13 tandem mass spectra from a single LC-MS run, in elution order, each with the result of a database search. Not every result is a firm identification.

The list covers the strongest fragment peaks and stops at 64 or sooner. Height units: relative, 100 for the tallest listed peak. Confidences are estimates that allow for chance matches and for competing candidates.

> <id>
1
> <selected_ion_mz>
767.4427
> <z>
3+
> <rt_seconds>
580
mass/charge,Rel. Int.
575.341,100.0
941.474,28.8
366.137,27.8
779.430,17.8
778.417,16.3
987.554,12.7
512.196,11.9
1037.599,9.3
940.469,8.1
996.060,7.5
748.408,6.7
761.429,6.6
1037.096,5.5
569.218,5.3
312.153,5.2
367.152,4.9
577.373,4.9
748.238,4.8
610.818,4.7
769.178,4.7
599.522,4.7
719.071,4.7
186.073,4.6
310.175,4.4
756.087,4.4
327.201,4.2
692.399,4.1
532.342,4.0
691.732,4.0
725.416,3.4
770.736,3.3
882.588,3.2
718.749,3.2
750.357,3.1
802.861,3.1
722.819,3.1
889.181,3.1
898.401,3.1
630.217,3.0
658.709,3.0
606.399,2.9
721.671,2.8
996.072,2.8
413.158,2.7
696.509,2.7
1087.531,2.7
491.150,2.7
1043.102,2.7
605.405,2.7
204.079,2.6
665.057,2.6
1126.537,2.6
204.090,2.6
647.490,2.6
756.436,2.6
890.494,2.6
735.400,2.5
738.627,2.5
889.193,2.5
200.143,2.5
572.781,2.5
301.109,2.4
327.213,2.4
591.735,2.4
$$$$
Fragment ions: 310.18 -> y2 +YK; 748.41 -> y5 +FYK; 610.82 -> y10^2; 987.55 -> y17^2; 658.71 -> y17^3; 1037.10 -> y18^2 +V; 691.73 -> y18^3; 327.20 -> b3 +NLV; 996.07 -> b18^2; 532.34 -> b10-NH3^2; 200.14 -> a2; 761.43 -> precursor-H2O^3; 1037.60 -> y18^2+i
Match: NLVAQKKLGKKTGEGFYKYK
Posterior probability: 0.90
Other candidates: n/a
Modified residues: none
Cleavages seen: 5 of 19

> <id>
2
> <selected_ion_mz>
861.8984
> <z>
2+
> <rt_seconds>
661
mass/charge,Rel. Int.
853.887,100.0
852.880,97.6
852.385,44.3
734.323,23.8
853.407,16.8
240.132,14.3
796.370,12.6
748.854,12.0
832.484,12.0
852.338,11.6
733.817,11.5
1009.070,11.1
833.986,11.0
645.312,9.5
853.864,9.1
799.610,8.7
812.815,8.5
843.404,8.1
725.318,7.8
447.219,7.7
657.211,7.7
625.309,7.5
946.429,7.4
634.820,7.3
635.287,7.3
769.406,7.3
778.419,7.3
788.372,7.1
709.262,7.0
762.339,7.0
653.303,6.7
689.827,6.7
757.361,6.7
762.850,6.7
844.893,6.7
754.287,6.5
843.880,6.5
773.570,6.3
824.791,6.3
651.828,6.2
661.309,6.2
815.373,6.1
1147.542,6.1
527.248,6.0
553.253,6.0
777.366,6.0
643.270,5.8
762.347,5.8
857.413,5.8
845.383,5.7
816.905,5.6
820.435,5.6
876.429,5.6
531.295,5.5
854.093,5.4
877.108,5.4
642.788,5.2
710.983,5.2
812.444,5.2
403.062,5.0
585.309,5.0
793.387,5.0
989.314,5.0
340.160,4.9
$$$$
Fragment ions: 447.22 -> y4; 777.37 -> y7 +DSK; 876.43 -> y8 +V; 946.43 -> b8; 645.31 -> y6-NH3; 852.88 -> precursor-H2O^2
Match: (ac)-MENNKTSVDSKSINN
Posterior probability: 0.60
Other candidates: n/a

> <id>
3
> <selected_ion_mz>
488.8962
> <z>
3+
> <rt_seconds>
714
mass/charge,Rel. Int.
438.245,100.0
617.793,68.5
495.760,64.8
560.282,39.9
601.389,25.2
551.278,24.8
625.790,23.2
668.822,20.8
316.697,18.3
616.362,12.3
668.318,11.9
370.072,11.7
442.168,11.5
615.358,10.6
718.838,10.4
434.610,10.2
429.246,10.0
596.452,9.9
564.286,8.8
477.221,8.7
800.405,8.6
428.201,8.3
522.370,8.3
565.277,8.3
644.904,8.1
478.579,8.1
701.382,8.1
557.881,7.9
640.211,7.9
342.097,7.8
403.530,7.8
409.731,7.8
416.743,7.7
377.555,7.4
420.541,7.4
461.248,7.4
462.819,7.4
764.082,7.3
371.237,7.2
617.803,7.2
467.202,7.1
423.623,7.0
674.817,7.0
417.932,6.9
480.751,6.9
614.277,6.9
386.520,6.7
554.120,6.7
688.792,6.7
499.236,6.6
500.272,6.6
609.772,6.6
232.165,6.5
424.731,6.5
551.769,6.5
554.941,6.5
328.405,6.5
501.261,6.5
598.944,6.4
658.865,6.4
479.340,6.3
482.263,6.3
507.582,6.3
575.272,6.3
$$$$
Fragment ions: 316.70 -> y5^2; 409.73 -> y6^2 +W; 438.25 -> y7^2 +G; 495.76 -> y8^2 +D; 560.28 -> y9^2 +E; 617.79 -> y10^2 +D; 668.32 -> y11^2 +T; 615.36 -> y5-NH3; 429.25 -> y7-H2O^2; 551.28 -> y9-H2O^2; 551.77 -> y9-NH3^2
Match: ETDEDGWTTVRR
Posterior probability: 0.99
Other candidates: n/a
Modified residues: none
Cleavages seen: 7 of 11

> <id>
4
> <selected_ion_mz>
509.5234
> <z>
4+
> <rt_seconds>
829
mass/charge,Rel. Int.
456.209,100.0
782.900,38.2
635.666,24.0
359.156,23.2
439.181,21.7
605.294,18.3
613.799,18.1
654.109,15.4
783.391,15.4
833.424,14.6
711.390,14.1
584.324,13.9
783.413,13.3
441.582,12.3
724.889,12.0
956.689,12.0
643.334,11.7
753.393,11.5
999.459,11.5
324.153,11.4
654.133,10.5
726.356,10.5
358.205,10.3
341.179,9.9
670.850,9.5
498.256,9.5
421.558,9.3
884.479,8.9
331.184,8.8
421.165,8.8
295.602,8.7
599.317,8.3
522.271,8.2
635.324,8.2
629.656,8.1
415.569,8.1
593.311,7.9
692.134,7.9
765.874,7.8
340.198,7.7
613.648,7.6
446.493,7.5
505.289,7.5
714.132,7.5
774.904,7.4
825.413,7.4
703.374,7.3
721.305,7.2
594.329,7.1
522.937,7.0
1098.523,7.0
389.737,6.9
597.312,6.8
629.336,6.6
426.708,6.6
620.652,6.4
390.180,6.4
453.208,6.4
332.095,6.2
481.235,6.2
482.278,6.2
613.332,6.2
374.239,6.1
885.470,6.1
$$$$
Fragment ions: 359.16 -> y3 +PEN; 456.21 -> y4 +P; 999.46 -> y8; 1098.52 -> y9 +V; 613.80 -> y10^2 +Q; 782.90 -> y13^2 +PQI; 522.27 -> y13^3; 833.42 -> y14^2 +T; 439.18 -> y4-NH3; 605.29 -> y10-NH3^2; 340.20 -> b6-NH3^2; 324.15 -> internal PPE
Match: IQKTPQIQVYSRHPPEN
Posterior probability: 0.90
Other candidates: n/a
Modified residues: none
Cleavages seen: 7 of 16

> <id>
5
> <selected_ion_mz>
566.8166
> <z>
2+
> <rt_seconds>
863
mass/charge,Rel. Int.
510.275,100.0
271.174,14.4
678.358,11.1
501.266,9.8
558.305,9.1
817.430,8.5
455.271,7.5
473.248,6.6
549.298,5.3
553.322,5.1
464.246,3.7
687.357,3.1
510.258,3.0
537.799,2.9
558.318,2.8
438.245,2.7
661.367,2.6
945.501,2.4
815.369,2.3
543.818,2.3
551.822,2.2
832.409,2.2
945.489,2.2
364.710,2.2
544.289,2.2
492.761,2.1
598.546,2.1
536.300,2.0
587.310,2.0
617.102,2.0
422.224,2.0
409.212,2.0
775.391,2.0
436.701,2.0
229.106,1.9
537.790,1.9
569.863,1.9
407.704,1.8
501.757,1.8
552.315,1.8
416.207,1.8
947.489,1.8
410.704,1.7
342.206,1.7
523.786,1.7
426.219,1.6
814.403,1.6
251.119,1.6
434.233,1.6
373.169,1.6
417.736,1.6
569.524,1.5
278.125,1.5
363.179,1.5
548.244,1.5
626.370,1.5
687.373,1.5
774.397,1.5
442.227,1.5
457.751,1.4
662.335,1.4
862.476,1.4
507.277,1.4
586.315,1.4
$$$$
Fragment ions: 678.36 -> y6; 417.74 -> y7^2 +R; 455.27 -> b4; 586.32 -> b5 +M; 687.36 -> b6 +T; 774.40 -> b7 +S; 501.27 -> b9^2 +AR; 817.43 -> y7-NH3; 945.49 -> y8-NH3; 473.25 -> y8-NH3^2; 438.25 -> b4-NH3; 492.76 -> b9-NH3^2; 271.17 -> a3; 558.32 -> a5; 558.31 -> precursor-NH3^2; 416.21 -> internal QRM
Match: GLQRMTSARL
Posterior probability: 0.99
Other candidates: n/a
Modified residues: none
Cleavages seen: 6 of 9

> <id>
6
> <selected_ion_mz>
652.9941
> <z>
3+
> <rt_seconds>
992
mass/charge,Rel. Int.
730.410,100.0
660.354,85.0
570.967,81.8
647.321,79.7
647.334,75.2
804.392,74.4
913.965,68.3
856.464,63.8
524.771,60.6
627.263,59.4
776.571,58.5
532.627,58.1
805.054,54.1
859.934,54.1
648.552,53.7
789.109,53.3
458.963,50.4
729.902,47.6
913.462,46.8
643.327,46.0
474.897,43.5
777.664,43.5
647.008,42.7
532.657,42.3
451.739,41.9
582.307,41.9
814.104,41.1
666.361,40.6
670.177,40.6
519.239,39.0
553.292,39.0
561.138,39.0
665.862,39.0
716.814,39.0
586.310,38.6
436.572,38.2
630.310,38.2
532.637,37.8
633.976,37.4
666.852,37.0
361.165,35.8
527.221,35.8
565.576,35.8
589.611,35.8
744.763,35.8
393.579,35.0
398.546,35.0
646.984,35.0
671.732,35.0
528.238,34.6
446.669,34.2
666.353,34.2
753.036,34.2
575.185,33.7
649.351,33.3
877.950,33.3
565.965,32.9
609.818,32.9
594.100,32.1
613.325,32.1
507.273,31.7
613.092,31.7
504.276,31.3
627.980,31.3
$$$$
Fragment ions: 660.35 -> y5; 451.74 -> y7^2 +EL; 665.86 -> y11^2; 729.90 -> y12^2 +K; 532.63 -> y13^3 +H; 570.97 -> y14^3 +D; 913.46 -> y15^2 +D; 627.26 -> b5; 528.24 -> b9^2; 859.93 -> b14^2; 643.33 -> y5-NH3; 519.24 -> b9-H2O^2; 646.98 -> precursor-H2O^3; 647.32 -> precursor-NH3^3; 666.36 -> y11^2+i; 913.97 -> y15^2+i
Match: MDDHKLSLDELHRKYG
Posterior probability: 0.90
Other candidates: n/a
Modified residues: none
Cleavages seen: 8 of 15

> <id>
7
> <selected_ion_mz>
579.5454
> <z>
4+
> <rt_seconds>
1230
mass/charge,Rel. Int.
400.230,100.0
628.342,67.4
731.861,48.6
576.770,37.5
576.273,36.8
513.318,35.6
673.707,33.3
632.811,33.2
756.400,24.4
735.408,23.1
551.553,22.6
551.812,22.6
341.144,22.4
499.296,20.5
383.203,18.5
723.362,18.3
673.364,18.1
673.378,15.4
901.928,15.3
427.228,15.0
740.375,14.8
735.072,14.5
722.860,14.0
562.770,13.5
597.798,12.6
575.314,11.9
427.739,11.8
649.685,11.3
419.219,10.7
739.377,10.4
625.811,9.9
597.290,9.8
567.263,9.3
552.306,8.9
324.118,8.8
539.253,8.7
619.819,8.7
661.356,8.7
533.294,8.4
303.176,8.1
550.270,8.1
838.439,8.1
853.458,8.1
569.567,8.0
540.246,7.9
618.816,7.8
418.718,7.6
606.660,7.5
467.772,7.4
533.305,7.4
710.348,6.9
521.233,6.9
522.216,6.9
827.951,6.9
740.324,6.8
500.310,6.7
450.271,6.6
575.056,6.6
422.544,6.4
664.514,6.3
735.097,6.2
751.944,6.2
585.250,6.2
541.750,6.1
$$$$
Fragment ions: 303.18 -> y2 +QR; 400.23 -> y3 +P; 513.32 -> y4 +L; 628.34 -> y5 +D; 756.40 -> y6 +Q; 853.46 -> y7 +P; 427.23 -> y7^2; 576.27 -> b11^2; 632.81 -> b12^2 +I; 731.86 -> b14^2 +PT; 901.93 -> b17^2 +PQD; 383.20 -> y3-NH3; 739.38 -> y6-NH3; 418.72 -> y7-NH3^2; 723.36 -> b7-H2O; 567.26 -> b11-H2O^2; 722.86 -> b14-H2O^2; 341.14 -> internal PQD; 576.77 -> b11^2+i
Match: APDKTEVTGDHIPTPQDLPQR
Posterior probability: 0.90
Other candidates: n/a
Modified residues: none
Cleavages seen: 8 of 20

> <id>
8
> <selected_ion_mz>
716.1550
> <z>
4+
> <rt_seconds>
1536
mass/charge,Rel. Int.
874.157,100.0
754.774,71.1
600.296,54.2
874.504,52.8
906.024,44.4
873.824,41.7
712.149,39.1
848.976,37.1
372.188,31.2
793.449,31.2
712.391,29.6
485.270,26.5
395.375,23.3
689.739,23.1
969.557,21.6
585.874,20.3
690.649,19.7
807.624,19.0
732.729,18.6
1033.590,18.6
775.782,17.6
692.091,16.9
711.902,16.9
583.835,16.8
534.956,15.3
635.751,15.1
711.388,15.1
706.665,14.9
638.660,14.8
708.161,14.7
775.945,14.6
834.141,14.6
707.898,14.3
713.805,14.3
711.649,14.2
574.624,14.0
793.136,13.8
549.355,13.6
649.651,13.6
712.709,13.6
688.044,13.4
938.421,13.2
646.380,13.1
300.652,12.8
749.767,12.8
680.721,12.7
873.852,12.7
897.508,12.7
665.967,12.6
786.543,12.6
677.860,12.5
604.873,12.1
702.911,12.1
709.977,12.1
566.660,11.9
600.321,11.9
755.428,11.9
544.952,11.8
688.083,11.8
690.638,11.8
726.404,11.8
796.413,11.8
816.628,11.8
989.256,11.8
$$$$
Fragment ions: 848.98 -> y13^2; 969.56 -> y15^2 +KL; 1033.59 -> y16^2 +Q; 754.77 -> y18^3 +PV; 873.82 -> y21^3 +ELD; 372.19 -> b3 +NKE; 485.27 -> b4 +L; 600.30 -> b5 +D; 300.65 -> b5^2; 796.41 -> b7 +PV; 711.65 -> precursor-H2O^4; 711.90 -> precursor-NH3^4; 712.15 -> precursor-NH3^4+i; 874.16 -> y21^3+i
Match: NKELDPVQKLFVDKIREYKSKRQ
Posterior probability: 0.90
Other candidates: n/a
Modified residues: none
Cleavages seen: 7 of 22

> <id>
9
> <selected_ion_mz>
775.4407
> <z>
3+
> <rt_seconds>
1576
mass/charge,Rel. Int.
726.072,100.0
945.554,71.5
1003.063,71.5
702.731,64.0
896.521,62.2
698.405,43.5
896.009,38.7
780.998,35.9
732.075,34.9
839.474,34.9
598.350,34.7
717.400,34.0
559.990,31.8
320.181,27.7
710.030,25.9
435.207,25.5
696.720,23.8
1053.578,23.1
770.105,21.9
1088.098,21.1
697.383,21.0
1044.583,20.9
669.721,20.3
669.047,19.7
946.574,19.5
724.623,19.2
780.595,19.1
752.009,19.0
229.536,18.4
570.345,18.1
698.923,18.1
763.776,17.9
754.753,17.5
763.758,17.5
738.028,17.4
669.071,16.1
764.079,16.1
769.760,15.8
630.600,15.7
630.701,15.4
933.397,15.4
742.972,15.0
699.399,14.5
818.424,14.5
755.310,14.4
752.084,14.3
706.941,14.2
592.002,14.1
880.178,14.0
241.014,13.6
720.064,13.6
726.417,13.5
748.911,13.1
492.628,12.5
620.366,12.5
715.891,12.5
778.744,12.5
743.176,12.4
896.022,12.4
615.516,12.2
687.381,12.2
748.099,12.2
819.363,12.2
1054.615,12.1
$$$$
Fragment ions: 320.18 -> y3 +TSL; 435.21 -> y4 +D; 570.35 -> b10^2; 698.41 -> b12^2 +QQ; 839.47 -> b15^2 +PGQ; 896.01 -> b16^2 +L; 945.55 -> b17^2 +V; 1003.06 -> b18^2 +D; 1053.58 -> b19^2 +T; 896.52 -> y16-H2O^2; 1044.58 -> b19-H2O^2; 1088.10 -> b20-H2O^2; 769.76 -> precursor-NH3^3
Match: SAIDKRKQVLQQPGQLVDTSL
Posterior probability: 0.90
Other candidates: n/a
Modified residues: none
Cleavages seen: 7 of 20

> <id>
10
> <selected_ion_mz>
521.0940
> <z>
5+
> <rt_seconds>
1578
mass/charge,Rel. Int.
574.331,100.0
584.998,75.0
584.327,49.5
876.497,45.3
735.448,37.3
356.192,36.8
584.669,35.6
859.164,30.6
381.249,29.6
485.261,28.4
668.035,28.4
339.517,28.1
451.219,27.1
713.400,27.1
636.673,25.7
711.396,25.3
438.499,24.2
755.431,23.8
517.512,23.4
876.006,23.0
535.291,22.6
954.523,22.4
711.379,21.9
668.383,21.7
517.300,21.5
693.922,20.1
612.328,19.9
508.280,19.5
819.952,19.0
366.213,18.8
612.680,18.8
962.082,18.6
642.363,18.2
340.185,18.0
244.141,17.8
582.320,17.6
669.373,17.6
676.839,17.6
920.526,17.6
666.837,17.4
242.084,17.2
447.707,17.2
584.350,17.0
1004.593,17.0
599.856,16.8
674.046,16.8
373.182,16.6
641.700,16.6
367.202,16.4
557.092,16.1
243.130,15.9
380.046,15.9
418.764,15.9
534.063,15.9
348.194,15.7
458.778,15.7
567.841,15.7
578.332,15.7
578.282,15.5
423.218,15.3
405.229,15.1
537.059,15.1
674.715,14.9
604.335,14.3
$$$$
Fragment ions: 574.33 -> y5; 711.40 -> y6 +H; 356.19 -> y6^2; 339.52 -> y9^3 +PAH; 876.01 -> y16^2; 584.33 -> y16^3; 641.70 -> y18^3 +AT; 674.05 -> y19^3 +P; 243.13 -> b2 +LE; 485.26 -> b4 +EL; 582.32 -> b5 +P; 340.19 -> internal ELP
Match: LEELPPATPSPRLALPAHHNATRL
Posterior probability: 0.90
Other candidates: n/a
Modified residues: none
Cleavages seen: 8 of 23

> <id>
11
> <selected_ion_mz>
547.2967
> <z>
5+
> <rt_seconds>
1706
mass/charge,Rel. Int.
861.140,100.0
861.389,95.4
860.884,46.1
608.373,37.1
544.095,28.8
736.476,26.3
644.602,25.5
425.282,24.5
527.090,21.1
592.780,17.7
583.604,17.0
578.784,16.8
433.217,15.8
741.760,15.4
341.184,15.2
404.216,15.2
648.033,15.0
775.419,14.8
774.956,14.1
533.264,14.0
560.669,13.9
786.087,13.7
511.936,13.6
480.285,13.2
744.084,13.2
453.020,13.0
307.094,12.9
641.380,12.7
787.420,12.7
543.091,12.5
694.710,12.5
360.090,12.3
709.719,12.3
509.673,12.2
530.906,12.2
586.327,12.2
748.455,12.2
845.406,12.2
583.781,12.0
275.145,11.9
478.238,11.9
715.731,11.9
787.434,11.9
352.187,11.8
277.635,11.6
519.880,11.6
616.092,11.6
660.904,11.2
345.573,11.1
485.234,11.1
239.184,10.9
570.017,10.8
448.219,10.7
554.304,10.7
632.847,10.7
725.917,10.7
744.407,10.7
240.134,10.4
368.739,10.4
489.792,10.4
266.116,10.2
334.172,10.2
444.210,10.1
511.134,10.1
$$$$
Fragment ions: 352.19 -> y3 +YGI; 480.29 -> y4 +K; 608.37 -> y5 +K; 736.48 -> y6 +K; 368.74 -> y6^2; 425.28 -> y7^2 +L; 660.90 -> y11^2; 774.96 -> y13^2 +VE; 744.08 -> y19^3; 592.78 -> b11^2; 485.23 -> b5-H2O; 583.78 -> b11-H2O^2
Match: GTSKESAMKTYVEKVDELKKKYGI
Posterior probability: 0.90
Other candidates: n/a
Modified residues: none
Cleavages seen: 8 of 23

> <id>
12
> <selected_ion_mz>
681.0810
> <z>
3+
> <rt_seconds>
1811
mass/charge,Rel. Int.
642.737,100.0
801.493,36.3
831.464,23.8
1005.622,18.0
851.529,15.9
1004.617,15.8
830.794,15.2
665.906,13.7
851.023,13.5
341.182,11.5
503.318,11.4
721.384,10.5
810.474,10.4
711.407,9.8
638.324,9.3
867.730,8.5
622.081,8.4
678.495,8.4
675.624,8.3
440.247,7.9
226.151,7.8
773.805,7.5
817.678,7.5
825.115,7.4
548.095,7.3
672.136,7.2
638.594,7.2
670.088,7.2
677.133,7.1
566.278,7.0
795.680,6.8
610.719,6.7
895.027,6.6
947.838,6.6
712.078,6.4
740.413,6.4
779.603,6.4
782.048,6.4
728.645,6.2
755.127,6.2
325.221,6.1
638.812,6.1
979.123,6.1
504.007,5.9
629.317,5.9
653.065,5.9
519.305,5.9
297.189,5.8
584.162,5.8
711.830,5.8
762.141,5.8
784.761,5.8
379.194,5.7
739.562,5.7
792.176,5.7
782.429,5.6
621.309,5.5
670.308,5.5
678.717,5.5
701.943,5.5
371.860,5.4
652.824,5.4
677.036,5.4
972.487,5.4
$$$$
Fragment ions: 1004.62 -> y8; 665.91 -> y11^2 +VLN; 801.49 -> y14^2 +SLA; 851.02 -> y15^2 +V; 642.74 -> y17^3 +PK; 341.18 -> b3 +DPK; 440.25 -> b4 +V; 711.41 -> b7 +SLA; 810.47 -> b8 +V; 519.31 -> b10^2 +LN; 851.53 -> y15^2+i; 1005.62 -> y8+i
Match: DPKVSLAVLNPYIKRTVK
Posterior probability: 0.90
Other candidates: n/a
Modified residues: none
Cleavages seen: 6 of 17

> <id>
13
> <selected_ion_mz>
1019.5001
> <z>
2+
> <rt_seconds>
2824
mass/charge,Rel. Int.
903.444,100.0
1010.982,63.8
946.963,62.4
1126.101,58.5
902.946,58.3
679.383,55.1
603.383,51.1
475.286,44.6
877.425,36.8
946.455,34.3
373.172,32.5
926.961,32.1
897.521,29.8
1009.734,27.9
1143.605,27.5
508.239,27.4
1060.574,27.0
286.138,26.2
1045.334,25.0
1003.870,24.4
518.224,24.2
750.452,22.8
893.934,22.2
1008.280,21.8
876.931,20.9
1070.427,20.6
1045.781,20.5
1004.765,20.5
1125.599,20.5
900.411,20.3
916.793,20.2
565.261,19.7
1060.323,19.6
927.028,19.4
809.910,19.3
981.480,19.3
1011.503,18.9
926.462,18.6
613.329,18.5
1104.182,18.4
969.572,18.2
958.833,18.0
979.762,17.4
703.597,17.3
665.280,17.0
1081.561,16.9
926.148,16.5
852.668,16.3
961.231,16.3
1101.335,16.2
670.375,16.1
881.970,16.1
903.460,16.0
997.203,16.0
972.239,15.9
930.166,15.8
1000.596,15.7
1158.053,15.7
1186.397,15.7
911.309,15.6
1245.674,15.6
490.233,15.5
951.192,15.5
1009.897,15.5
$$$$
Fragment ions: 475.29 -> y4; 603.38 -> y5 +K; 750.45 -> y6 +F; 897.52 -> y7 +F; 876.93 -> y14^2; 926.46 -> y15^2 +V; 286.14 -> b3 +GEV; 373.17 -> b4 +S; 665.28 -> b6 +YE; 1070.43 -> b9 +EFE; 902.95 -> b15^2; 946.46 -> b16^2 +S; 518.22 -> b5-H2O; 893.93 -> b15-H2O^2; 1010.98 -> precursor-NH3^2; 877.43 -> y14^2+i; 903.44 -> b15^2+i; 926.96 -> y15^2+i; 946.96 -> b16^2+i
Match: GEVSYEEFEAFFKKLSQ
Posterior probability: 0.99
Other candidates: n/a
Modified residues: none
Cleavages seen: 11 of 16

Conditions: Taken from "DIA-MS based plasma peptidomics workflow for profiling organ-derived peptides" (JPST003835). Material from Mus musculus was analysed. The study builds a DIA-MS peptidomics workflow for mouse plasma, using organ-derived peptides to make empirical spectral libraries. Peptide extracts from plasma and eleven organs were acquired by DDA and DIA, used to build libraries, and then applied to plasma DIA data. Experimental condition: material: kidney; extract: endogenous peptide extract. The peptides were analyzed without enzymatic digestion. Instrument: timsTOF HT.